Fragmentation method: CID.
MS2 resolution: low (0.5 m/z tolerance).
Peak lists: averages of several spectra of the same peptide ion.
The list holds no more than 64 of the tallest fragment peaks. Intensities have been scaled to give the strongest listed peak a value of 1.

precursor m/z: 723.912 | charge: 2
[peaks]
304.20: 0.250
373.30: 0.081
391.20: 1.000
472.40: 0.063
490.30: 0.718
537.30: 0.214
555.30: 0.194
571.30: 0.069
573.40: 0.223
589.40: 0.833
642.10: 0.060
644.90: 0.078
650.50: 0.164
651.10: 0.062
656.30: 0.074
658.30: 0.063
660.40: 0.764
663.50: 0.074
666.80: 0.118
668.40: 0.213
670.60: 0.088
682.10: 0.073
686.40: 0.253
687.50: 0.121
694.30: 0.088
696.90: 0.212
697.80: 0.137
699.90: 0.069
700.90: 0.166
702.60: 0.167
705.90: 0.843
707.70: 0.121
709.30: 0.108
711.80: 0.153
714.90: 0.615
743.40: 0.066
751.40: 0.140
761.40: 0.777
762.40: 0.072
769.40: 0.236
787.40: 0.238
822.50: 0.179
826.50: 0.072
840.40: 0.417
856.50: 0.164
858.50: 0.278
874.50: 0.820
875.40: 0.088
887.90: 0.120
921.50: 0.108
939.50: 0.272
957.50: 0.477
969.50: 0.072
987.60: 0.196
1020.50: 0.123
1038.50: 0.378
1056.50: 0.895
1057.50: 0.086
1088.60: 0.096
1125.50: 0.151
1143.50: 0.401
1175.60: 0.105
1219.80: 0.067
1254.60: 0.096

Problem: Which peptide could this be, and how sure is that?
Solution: SALSTLLTAVVSER (prob. 99%)

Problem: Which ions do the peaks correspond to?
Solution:
y2	304.20
y3	391.20
y4	490.30
y5	589.40
y6	660.40
y7	761.40
y8	874.50
y9	987.60
y10	1088.60
y11	1175.60
y12++	644.90
b6	573.40
b7	686.40
b8	787.40
b9	858.50
b10	957.50
b11	1056.50
y4-H2O	472.40
y5-H2O	571.30
y7-H2O	743.40
y8-H2O	856.50
y9-H2O	969.50
b6-H2O	555.30
b7-H2O	668.40
b8-H2O	769.40
b9-H2O	840.40
b10-H2O	939.50
precursor-H2O++	714.90
b7 iso1	687.50
y7 iso1	762.40
y8 iso1	875.40
b11 iso1	1057.50

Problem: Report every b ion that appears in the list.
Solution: b6, b7, b8, b9, b10 and b11.

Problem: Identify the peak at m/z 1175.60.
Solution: m/z 1175.60 is labelled y11, which refers to the last 11 residues (STLLTAVVSER), charge 1+.

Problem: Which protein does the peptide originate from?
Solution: Dihydroorotate dehydrogenase (quinone), mitochondrial (ura3, P32747), residues 280 to 293.

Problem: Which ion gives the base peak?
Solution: Identity of m/z 391.20: y3 - the last 3 residues (SER), charge 1+.